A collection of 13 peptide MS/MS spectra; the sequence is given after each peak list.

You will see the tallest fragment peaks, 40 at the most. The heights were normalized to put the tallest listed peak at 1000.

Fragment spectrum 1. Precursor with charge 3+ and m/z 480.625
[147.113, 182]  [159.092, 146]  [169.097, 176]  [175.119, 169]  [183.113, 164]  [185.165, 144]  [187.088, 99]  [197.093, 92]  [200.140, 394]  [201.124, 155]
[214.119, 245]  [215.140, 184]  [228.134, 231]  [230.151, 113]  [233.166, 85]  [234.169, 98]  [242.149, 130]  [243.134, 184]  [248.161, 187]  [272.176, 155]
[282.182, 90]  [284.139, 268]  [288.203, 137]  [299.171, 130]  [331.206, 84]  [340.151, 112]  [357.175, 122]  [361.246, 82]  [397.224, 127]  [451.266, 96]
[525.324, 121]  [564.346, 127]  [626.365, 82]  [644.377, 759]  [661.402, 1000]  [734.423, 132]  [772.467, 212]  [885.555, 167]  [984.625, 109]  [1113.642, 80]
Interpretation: VNLEVIKPWITK, 99%
Chemical formula: C69H114N16O17
Observed mass: 1438.853 Da
Peak identities:
[147.113, 182] [y1]  [159.092, 146] [imm(W)]  [169.097, 176] [none]  [175.119, 169] [none]  [183.113, 164] [none]  [185.165, 144] [none]  [187.088, 99] [none]  [197.093, 92] [b2-NH3]  [200.140, 394] [none]  [201.124, 155] [none]
[214.119, 245] [b2]  [215.140, 184] [none]  [228.134, 231] [none]  [230.151, 113] [y2-H2O]  [233.166, 85] [none]  [234.169, 98] [none]  [242.149, 130] [none]  [243.134, 184] [none]  [248.161, 187] [y2]  [272.176, 155] [none]
[282.182, 90] [none]  [284.139, 268] [none]  [288.203, 137] [none]  [299.171, 130] [none]  [331.206, 84] [none]  [340.151, 112] [none]  [357.175, 122] [int. NLE]  [361.246, 82] [y3]  [397.224, 127] [int. PWI]  [451.266, 96] [none]
[525.324, 121] [none]  [564.346, 127] [none]  [626.365, 82] [y5-H2O]  [644.377, 759] [y5]  [661.402, 1000] [none]  [734.423, 132] [none]  [772.467, 212] [y6]  [885.555, 167] [y7]  [984.625, 109] [y8]  [1113.642, 80] [none]

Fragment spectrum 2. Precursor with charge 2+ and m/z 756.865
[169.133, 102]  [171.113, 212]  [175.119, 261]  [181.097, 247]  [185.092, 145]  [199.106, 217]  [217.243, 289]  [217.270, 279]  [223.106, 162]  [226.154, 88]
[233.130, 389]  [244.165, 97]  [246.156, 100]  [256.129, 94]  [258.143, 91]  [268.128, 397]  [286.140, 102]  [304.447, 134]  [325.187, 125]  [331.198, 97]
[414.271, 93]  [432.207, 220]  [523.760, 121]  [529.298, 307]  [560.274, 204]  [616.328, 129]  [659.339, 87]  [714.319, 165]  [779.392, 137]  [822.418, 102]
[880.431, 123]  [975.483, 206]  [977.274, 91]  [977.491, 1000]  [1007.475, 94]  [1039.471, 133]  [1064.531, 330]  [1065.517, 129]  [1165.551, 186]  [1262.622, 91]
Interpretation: YSPTSPTYSPTSPK, 99%
Chemical formula: C68H101N15O24
Observed mass: 1511.715 Da
Peak identities:
[169.133, 102] [none]  [171.113, 212] [none]  [175.119, 261] [none]  [181.097, 247] [none]  [185.092, 145] [none]  [199.106, 217] [none]  [217.243, 289] [none]  [217.270, 279] [none]  [223.106, 162] [a2]  [226.154, 88] [y2-H2O]
[233.130, 389] [none]  [244.165, 97] [y2]  [246.156, 100] [none]  [256.129, 94] [none]  [258.143, 91] [none]  [268.128, 397] [int. SPT-H2O]  [286.140, 102] [int. SPT]  [304.447, 134] [none]  [325.187, 125] [none]  [331.198, 97] [y3]
[414.271, 93] [none]  [432.207, 220] [y8-NH3^2]  [523.760, 121] [y10-H2O^2]  [529.298, 307] [y5]  [560.274, 204] [none]  [616.328, 129] [y6]  [659.339, 87] [none]  [714.319, 165] [none]  [779.392, 137] [y7]  [822.418, 102] [none]
[880.431, 123] [y8]  [975.483, 206] [none]  [977.274, 91] [none]  [977.491, 1000] [y9]  [1007.475, 94] [none]  [1039.471, 133] [none]  [1064.531, 330] [y10]  [1065.517, 129] [none]  [1165.551, 186] [none]  [1262.622, 91] [y12]

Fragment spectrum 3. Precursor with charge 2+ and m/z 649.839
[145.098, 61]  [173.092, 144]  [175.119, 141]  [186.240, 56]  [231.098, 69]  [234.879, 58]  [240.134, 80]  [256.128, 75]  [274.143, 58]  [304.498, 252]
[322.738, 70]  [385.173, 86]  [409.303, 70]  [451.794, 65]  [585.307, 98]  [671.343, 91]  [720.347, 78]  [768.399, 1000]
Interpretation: TATEKPGPAEAAR, 90%
Chemical formula: C54H91N17O20
Observed mass: 1297.663 Da
Peak identities:
[145.098, 61] [a2]  [173.092, 144] [b2]  [175.119, 141] [y1]  [186.240, 56] [none]  [231.098, 69] [int. TE]  [234.879, 58] [none]  [240.134, 80] [none]  [256.128, 75] [b3-H2O]  [274.143, 58] [b3]  [304.498, 252] [none]
[322.738, 70] [none]  [385.173, 86] [b4-H2O]  [409.303, 70] [none]  [451.794, 65] [none]  [585.307, 98] [none]  [671.343, 91] [y7]  [720.347, 78] [none]  [768.399, 1000] [y8]

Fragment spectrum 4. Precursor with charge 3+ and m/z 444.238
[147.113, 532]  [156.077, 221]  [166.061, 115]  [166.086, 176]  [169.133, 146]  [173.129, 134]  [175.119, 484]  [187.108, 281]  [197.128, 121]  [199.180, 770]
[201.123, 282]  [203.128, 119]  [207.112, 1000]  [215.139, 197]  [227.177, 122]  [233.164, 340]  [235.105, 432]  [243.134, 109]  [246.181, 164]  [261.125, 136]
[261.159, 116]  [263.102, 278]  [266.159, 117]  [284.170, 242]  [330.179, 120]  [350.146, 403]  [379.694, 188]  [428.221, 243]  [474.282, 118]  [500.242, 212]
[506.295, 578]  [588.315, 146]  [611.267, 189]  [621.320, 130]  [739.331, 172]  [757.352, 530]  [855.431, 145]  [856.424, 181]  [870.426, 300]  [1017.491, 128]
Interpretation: LLSFLEQSEHK, 99%
Chemical formula: C60H95N15O19
Observed mass: 1329.692 Da
Peak identities:
[147.113, 532] [y1]  [156.077, 221] [none]  [166.061, 115] [none]  [166.086, 176] [none]  [169.133, 146] [none]  [173.129, 134] [int. LS-CO]  [175.119, 484] [none]  [187.108, 281] [none]  [197.128, 121] [none]  [199.180, 770] [a2]
[201.123, 282] [int. LS]  [203.128, 119] [none]  [207.112, 1000] [y3^2]  [215.139, 197] [int. LE-CO]  [227.177, 122] [b2]  [233.164, 340] [int. FL-CO]  [235.105, 432] [int. SF]  [243.134, 109] [int. LE]  [246.181, 164] [none]  [261.125, 136] [none]
[261.159, 116] [int. FL]  [263.102, 278] [none]  [266.159, 117] [y2-H2O]  [284.170, 242] [y2]  [330.179, 120] [none]  [350.146, 403] [none]  [379.694, 188] [none]  [428.221, 243] [none]  [474.282, 118] [none]  [500.242, 212] [y4]
[506.295, 578] [none]  [588.315, 146] [none]  [611.267, 189] [y5-NH3]  [621.320, 130] [none]  [739.331, 172] [y6-H2O]  [757.352, 530] [y6]  [855.431, 145] [none]  [856.424, 181] [none]  [870.426, 300] [y7]  [1017.491, 128] [y8]

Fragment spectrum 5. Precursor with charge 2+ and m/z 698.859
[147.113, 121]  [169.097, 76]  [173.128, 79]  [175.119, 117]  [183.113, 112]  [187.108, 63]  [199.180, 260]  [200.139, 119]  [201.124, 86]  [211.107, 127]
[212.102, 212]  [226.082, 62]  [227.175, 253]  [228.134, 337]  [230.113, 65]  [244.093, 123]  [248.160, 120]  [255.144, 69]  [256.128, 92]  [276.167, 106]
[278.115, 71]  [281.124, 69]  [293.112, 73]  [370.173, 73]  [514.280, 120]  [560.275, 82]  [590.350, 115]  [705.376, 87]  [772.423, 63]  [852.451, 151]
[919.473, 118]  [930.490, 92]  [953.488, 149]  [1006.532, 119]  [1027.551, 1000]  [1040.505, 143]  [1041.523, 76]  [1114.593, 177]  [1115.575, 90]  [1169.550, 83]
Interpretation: GGPASPGGLQGLETR, 90%
Chemical formula: C58H97N19O21
Observed mass: 1395.703 Da
Peak identities:
[147.113, 121] [none]  [169.097, 76] [none]  [173.128, 79] [none]  [175.119, 117] [y1]  [183.113, 112] [none]  [187.108, 63] [none]  [199.180, 260] [none]  [200.139, 119] [none]  [201.124, 86] [none]  [211.107, 127] [none]
[212.102, 212] [b3]  [226.082, 62] [none]  [227.175, 253] [none]  [228.134, 337] [int. GGL]  [230.113, 65] [none]  [244.093, 123] [none]  [248.160, 120] [none]  [255.144, 69] [none]  [256.128, 92] [int. PAS]  [276.167, 106] [y2]
[278.115, 71] [none]  [281.124, 69] [none]  [293.112, 73] [none]  [370.173, 73] [b5]  [514.280, 120] [y10^2]  [560.275, 82] [none]  [590.350, 115] [none]  [705.376, 87] [none]  [772.423, 63] [none]  [852.451, 151] [none]
[919.473, 118] [none]  [930.490, 92] [y9]  [953.488, 149] [none]  [1006.532, 119] [none]  [1027.551, 1000] [y10]  [1040.505, 143] [none]  [1041.523, 76] [none]  [1114.593, 177] [y11]  [1115.575, 90] [none]  [1169.550, 83] [none]

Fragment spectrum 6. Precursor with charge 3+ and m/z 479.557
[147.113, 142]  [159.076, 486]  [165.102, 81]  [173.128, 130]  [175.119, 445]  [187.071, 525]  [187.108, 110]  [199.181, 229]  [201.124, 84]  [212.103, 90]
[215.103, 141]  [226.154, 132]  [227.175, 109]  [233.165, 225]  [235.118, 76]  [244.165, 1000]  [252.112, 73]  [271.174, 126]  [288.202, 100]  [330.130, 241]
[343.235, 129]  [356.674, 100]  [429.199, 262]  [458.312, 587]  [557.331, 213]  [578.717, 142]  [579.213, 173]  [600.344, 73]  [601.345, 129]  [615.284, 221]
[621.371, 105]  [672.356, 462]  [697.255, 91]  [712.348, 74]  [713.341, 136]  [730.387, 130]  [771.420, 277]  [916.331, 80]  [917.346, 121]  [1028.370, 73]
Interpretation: DM(+15.99)NHTNSYGIIR, 90%
Chemical formula: C59H93N19O21S
Observed mass: 1435.649 Da
Peak identities:
[147.113, 142] [none]  [159.076, 486] [none]  [165.102, 81] [none]  [173.128, 130] [none]  [175.119, 445] [y1]  [187.071, 525] [none]  [187.108, 110] [none]  [199.181, 229] [none]  [201.124, 84] [none]  [212.103, 90] [none]
[215.103, 141] [none]  [226.154, 132] [none]  [227.175, 109] [none]  [233.165, 225] [none]  [235.118, 76] [none]  [244.165, 1000] [none]  [252.112, 73] [none]  [271.174, 126] [y2-NH3]  [288.202, 100] [y2]  [330.130, 241] [none]
[343.235, 129] [none]  [356.674, 100] [none]  [429.199, 262] [none]  [458.312, 587] [y4]  [557.331, 213] [none]  [578.717, 142] [none]  [579.213, 173] [none]  [600.344, 73] [none]  [601.345, 129] [none]  [615.284, 221] [none]
[621.371, 105] [y5]  [672.356, 462] [none]  [697.255, 91] [none]  [712.348, 74] [none]  [713.341, 136] [none]  [730.387, 130] [none]  [771.420, 277] [none]  [916.331, 80] [none]  [917.346, 121] [none]  [1028.370, 73] [none]

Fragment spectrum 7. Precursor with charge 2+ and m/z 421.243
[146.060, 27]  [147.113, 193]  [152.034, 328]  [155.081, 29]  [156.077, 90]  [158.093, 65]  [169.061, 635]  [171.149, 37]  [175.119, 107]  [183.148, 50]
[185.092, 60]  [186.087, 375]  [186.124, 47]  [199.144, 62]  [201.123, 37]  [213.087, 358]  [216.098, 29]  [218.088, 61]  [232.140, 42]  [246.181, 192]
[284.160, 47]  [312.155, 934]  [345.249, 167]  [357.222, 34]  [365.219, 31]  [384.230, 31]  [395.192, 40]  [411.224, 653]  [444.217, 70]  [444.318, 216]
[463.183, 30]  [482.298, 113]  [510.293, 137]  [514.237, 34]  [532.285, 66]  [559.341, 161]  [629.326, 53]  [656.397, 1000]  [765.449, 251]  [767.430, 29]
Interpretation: GQPDVVVK, 99%
Chemical formula: C37H64N10O12
Observed mass: 840.471 Da
Peak identities:
[146.060, 27] [none]  [147.113, 193] [y1]  [152.034, 328] [none]  [155.081, 29] [none]  [156.077, 90] [none]  [158.093, 65] [a2]  [169.061, 635] [b2-NH3]  [171.149, 37] [int. VV-CO]  [175.119, 107] [none]  [183.148, 50] [none]
[185.092, 60] [int. PD-CO]  [186.087, 375] [b2]  [186.124, 47] [none]  [199.144, 62] [int. VV]  [201.123, 37] [none]  [213.087, 358] [int. PD]  [216.098, 29] [none]  [218.088, 61] [none]  [232.140, 42] [none]  [246.181, 192] [y2]
[284.160, 47] [none]  [312.155, 934] [int. PDV]  [345.249, 167] [y3]  [357.222, 34] [none]  [365.219, 31] [none]  [384.230, 31] [none]  [395.192, 40] [none]  [411.224, 653] [int. PDVV]  [444.217, 70] [none]  [444.318, 216] [y4]
[463.183, 30] [none]  [482.298, 113] [none]  [510.293, 137] [int. PDVVV]  [514.237, 34] [none]  [532.285, 66] [none]  [559.341, 161] [y5]  [629.326, 53] [none]  [656.397, 1000] [y6]  [765.449, 251] [none]  [767.430, 29] [y7-NH3]

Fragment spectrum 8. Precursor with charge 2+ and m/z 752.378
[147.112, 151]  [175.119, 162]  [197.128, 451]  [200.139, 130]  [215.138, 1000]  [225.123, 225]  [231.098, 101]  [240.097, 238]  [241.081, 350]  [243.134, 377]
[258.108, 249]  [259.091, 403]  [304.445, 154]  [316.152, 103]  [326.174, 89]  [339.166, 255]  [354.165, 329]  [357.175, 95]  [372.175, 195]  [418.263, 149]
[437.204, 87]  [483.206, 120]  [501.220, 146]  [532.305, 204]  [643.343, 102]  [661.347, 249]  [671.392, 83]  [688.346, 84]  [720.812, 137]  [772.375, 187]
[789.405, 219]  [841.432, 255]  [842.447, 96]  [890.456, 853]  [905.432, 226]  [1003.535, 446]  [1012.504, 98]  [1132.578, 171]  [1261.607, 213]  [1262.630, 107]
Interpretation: EIEELTQENGTLK, 99%
Chemical formula: C63H106N16O26
Observed mass: 1502.741 Da
Peak identities:
[147.112, 151] [y1]  [175.119, 162] [none]  [197.128, 451] [none]  [200.139, 130] [none]  [215.138, 1000] [a2]  [225.123, 225] [b2-H2O]  [231.098, 101] [int. EE-CO]  [240.097, 238] [int. QE-H2O]  [241.081, 350] [int. EE-H2O]  [243.134, 377] [b2]
[258.108, 249] [int. QE]  [259.091, 403] [int. EE]  [304.445, 154] [none]  [316.152, 103] [none]  [326.174, 89] [none]  [339.166, 255] [none]  [354.165, 329] [b3-H2O]  [357.175, 95] [none]  [372.175, 195] [b3]  [418.263, 149] [y4]
[437.204, 87] [none]  [483.206, 120] [b4-H2O]  [501.220, 146] [b4]  [532.305, 204] [y5]  [643.343, 102] [y6-H2O]  [661.347, 249] [y6]  [671.392, 83] [none]  [688.346, 84] [none]  [720.812, 137] [none]  [772.375, 187] [y7-NH3]
[789.405, 219] [y7]  [841.432, 255] [none]  [842.447, 96] [none]  [890.456, 853] [y8]  [905.432, 226] [none]  [1003.535, 446] [y9]  [1012.504, 98] [none]  [1132.578, 171] [y10]  [1261.607, 213] [none]  [1262.630, 107] [none]

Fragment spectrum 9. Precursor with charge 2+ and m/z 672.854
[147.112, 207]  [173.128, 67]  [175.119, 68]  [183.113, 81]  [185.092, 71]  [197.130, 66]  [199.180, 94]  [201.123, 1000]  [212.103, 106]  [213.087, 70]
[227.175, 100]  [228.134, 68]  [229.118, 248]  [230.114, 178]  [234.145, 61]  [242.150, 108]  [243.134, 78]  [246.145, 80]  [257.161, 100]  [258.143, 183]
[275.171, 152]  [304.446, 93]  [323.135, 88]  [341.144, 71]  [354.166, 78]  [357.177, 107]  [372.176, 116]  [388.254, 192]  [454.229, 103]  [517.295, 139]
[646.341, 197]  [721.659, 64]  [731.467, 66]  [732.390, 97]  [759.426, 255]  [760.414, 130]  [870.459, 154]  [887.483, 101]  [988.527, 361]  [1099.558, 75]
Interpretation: DLQTQLEELQK, 99%
Chemical formula: C57H97N15O22
Observed mass: 1343.693 Da
Peak identities:
[147.112, 207] [y1]  [173.128, 67] [none]  [175.119, 68] [none]  [183.113, 81] [none]  [185.092, 71] [none]  [197.130, 66] [none]  [199.180, 94] [none]  [201.123, 1000] [a2]  [212.103, 106] [int. QT-H2O]  [213.087, 70] [none]
[227.175, 100] [none]  [228.134, 68] [none]  [229.118, 248] [b2]  [230.114, 178] [int. QT]  [234.145, 61] [none]  [242.150, 108] [int. LQ]  [243.134, 78] [int. LE]  [246.145, 80] [none]  [257.161, 100] [y2-H2O]  [258.143, 183] [y2-NH3]
[275.171, 152] [y2]  [304.446, 93] [none]  [323.135, 88] [none]  [341.144, 71] [none]  [354.166, 78] [int. LEE-H2O]  [357.177, 107] [b3]  [372.176, 116] [int. LEE]  [388.254, 192] [y3]  [454.229, 103] [none]  [517.295, 139] [y4]
[646.341, 197] [y5]  [721.659, 64] [none]  [731.467, 66] [none]  [732.390, 97] [none]  [759.426, 255] [y6]  [760.414, 130] [none]  [870.459, 154] [y7-NH3]  [887.483, 101] [y7]  [988.527, 361] [y8]  [1099.558, 75] [y9-NH3]

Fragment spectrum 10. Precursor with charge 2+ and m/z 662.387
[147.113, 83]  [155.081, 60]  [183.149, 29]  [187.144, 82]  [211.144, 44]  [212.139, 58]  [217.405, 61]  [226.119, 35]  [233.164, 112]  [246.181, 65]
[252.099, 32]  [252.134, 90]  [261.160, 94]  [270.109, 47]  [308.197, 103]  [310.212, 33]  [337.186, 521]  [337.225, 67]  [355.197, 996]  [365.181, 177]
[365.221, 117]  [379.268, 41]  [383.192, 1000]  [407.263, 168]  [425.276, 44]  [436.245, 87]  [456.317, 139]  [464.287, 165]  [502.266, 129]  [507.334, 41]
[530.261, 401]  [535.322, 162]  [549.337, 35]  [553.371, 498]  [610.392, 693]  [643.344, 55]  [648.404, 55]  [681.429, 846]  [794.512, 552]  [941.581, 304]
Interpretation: (-17.03)-QGTIFLAGPPLVK, 99%
Chemical formula: C64H102N14O16
Observed mass: 1322.759 Da
Peak identities:
[147.113, 83] [y1]  [155.081, 60] [int. GP]  [183.149, 29] [int. PL-CO]  [187.144, 82] [none]  [211.144, 44] [int. PL]  [212.139, 58] [none]  [217.405, 61] [none]  [226.119, 35] [int. AGP]  [233.164, 112] [int. IF-CO]  [246.181, 65] [y2]
[252.099, 32] [b3-H2O]  [252.134, 90] [int. GPP]  [261.160, 94] [int. IF]  [270.109, 47] [b3]  [308.197, 103] [int. PPL]  [310.212, 33] [int. PLV]  [337.186, 521] [none]  [337.225, 67] [none]  [355.197, 996] [a4]  [365.181, 177] [b4-H2O]
[365.221, 117] [int. GPPL]  [379.268, 41] [none]  [383.192, 1000] [b4]  [407.263, 168] [int. PPLV]  [425.276, 44] [none]  [436.245, 87] [none]  [456.317, 139] [y4]  [464.287, 165] [none]  [502.266, 129] [a5]  [507.334, 41] [none]
[530.261, 401] [b5]  [535.322, 162] [none]  [549.337, 35] [none]  [553.371, 498] [y5]  [610.392, 693] [y6]  [643.344, 55] [b6]  [648.404, 55] [none]  [681.429, 846] [y7]  [794.512, 552] [y8]  [941.581, 304] [y9]

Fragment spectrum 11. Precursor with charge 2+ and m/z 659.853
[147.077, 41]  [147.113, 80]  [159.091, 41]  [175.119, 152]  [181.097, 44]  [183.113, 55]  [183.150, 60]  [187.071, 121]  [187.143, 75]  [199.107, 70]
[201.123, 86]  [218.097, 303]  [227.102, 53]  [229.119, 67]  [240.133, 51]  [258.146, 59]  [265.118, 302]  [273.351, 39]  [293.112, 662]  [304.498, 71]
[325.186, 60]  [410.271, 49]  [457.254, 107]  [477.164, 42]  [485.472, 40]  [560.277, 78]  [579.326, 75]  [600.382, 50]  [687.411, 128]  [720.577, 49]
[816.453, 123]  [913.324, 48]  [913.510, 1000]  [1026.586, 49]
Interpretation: YEIPESLLAQR, 99%
Chemical formula: C59H95N15O19
Observed mass: 1317.691 Da
Peak identities:
[147.077, 41] [none]  [147.113, 80] [none]  [159.091, 41] [none]  [175.119, 152] [y1]  [181.097, 44] [none]  [183.113, 55] [int. SL-H2O]  [183.150, 60] [none]  [187.071, 121] [none]  [187.143, 75] [none]  [199.107, 70] [int. PE-CO]
[201.123, 86] [int. SL]  [218.097, 303] [none]  [227.102, 53] [int. PE]  [229.119, 67] [none]  [240.133, 51] [none]  [258.146, 59] [none]  [265.118, 302] [a2]  [273.351, 39] [none]  [293.112, 662] [b2]  [304.498, 71] [none]
[325.186, 60] [none]  [410.271, 49] [none]  [457.254, 107] [y8^2]  [477.164, 42] [none]  [485.472, 40] [none]  [560.277, 78] [none]  [579.326, 75] [none]  [600.382, 50] [y5]  [687.411, 128] [y6]  [720.577, 49] [none]
[816.453, 123] [y7]  [913.324, 48] [none]  [913.510, 1000] [y8]  [1026.586, 49] [y9]

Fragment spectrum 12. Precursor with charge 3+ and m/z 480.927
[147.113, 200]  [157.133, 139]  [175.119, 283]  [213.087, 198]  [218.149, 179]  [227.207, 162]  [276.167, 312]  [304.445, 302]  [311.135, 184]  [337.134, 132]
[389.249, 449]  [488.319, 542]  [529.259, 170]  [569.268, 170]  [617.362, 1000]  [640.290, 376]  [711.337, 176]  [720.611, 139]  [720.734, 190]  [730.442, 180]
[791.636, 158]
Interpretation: APDVEQAIEVLTR, 99%
Chemical formula: C62H105N17O22
Observed mass: 1439.759 Da
Peak identities:
[147.113, 200] [none]  [157.133, 139] [none]  [175.119, 283] [y1]  [213.087, 198] [int. PD]  [218.149, 179] [none]  [227.207, 162] [none]  [276.167, 312] [y2]  [304.445, 302] [none]  [311.135, 184] [none]  [337.134, 132] [none]
[389.249, 449] [y3]  [488.319, 542] [y4]  [529.259, 170] [none]  [569.268, 170] [none]  [617.362, 1000] [y5]  [640.290, 376] [b6]  [711.337, 176] [b7]  [720.611, 139] [none]  [720.734, 190] [none]  [730.442, 180] [y6]
[791.636, 158] [none]

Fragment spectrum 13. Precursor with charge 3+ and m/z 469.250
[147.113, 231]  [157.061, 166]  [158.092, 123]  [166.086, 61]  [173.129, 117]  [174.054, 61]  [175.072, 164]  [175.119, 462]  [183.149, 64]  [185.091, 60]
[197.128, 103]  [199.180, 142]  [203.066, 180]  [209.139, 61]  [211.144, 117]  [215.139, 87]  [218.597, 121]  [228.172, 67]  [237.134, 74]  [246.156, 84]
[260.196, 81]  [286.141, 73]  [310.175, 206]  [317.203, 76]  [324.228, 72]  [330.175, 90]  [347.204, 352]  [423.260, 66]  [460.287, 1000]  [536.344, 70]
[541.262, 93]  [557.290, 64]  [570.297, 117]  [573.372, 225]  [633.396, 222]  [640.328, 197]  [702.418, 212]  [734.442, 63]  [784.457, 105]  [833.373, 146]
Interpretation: VKEEAM(+15.99)EILTAR, 99%
Chemical formula: C59H104N16O21S
Observed mass: 1404.728 Da
Peak identities:
[147.113, 231] [none]  [157.061, 166] [none]  [158.092, 123] [y1-NH3]  [166.086, 61] [none]  [173.129, 117] [none]  [174.054, 61] [none]  [175.072, 164] [none]  [175.119, 462] [y1]  [183.149, 64] [none]  [185.091, 60] [none]
[197.128, 103] [int. LT-H2O]  [199.180, 142] [none]  [203.066, 180] [none]  [209.139, 61] [none]  [211.144, 117] [b2-NH3]  [215.139, 87] [int. LT]  [218.597, 121] [none]  [228.172, 67] [b2]  [237.134, 74] [none]  [246.156, 84] [y2]
[260.196, 81] [none]  [286.141, 73] [none]  [310.175, 206] [none]  [317.203, 76] [none]  [324.228, 72] [none]  [330.175, 90] [y3-NH3]  [347.204, 352] [y3]  [423.260, 66] [none]  [460.287, 1000] [y4]  [536.344, 70] [none]
[541.262, 93] [none]  [557.290, 64] [b5]  [570.297, 117] [none]  [573.372, 225] [y5]  [633.396, 222] [none]  [640.328, 197] [b6-CH4SO]  [702.418, 212] [y6]  [734.442, 63] [none]  [784.457, 105] [none]  [833.373, 146] [b7]

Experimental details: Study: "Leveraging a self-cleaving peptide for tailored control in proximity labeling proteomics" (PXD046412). In terms of species, the sample is from Homo sapiens. The study tests a T2A self-cleaving peptide and a non-cleavable mutant as matched controls for TurboID proximity labeling, so that the protein of interest is present in both experimental and control setups. It is applied to find interactors of the glucocorticoid receptor and the SARS-CoV-2 nucleocapsid and NSP7 proteins in doxycycline-inducible human cells. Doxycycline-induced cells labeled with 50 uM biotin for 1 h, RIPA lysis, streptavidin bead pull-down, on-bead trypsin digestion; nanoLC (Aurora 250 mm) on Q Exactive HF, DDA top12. Enzyme: trypsin. Spectra were acquired on Q Exactive HF. The peak lists were processed by MaxQuant, which moves fragments of known charge to their 1+ m/z.